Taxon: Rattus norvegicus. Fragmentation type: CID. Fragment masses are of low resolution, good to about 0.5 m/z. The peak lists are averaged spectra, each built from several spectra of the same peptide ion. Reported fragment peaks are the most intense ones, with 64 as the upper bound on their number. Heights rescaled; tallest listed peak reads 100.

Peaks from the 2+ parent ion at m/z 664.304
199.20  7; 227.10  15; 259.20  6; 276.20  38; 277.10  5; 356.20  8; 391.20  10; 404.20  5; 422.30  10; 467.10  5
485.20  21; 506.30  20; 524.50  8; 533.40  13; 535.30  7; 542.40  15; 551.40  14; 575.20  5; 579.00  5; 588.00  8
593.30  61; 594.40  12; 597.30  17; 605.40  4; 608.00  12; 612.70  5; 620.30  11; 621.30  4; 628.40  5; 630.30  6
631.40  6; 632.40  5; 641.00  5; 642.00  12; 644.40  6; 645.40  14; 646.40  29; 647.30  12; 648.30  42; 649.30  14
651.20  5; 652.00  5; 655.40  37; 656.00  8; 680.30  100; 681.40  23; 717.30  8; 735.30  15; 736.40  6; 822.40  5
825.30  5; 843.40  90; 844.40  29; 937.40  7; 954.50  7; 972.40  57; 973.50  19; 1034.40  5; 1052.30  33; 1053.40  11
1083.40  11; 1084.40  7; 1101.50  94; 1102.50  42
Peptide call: LLEEYSSDDTR
P(correct): 99%
Backbone bonds with an ion: 9 of 10
Protein's organism: Rattus norvegicus
Marked peaks: 276.20 y2, 391.20 y3, 506.30 y4, 593.30 y5, 680.30 y6, 843.40 y7, 422.30 y7^2, 972.40 y8, 1101.50 y9, 551.40 y9^2, 608.00 y10^2, 227.10 b2, 356.20 b3, 485.20 b4, 648.30 b5, 735.30 b6, 822.40 b7, 937.40 b8, 259.20 y2-NH3, 575.20 y5-H2O, 825.30 y7-H2O, 954.50 y8-H2O, 1083.40 y9-H2O, 542.40 y9-H2O^2, 630.30 b5-H2O, 717.30 b6-H2O, 1034.40 b9-H2O, 199.20 a2, 620.30 a5, 655.40 prec-H2O^2, 594.40 y5 isotope, 649.30 b5 isotope, 681.40 y6 isotope, 736.40 b6 isotope, 844.40 y7 isotope, 973.50 y8 isotope, 1102.50 y9 isotope